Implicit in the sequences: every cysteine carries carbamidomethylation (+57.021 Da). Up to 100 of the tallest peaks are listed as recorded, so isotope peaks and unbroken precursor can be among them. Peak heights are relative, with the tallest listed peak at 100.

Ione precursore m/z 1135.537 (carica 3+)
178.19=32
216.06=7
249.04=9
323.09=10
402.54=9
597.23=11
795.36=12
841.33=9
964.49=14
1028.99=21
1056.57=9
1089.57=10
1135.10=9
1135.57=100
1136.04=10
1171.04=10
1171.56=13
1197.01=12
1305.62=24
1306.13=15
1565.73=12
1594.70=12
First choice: ESDQHVVPTAPDTEADNCIVHELTGQSSVLR
Probability correct: 60%
Could also be: none close
Marked peaks:
597.23	b5
795.36	b7
1089.57	y10
1171.04	y21++
1305.62	y24++
1306.13	y24++ 13C

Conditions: Source species: Homo sapiens. Conditions of this sample: material: retinal pigment epithelium, organelle-enriched fraction; clinical group: early AMD (Minnesota Grading System stage 2). The protease used was trypsin. Mass spectrometer: Orbitrap Fusion Lumos.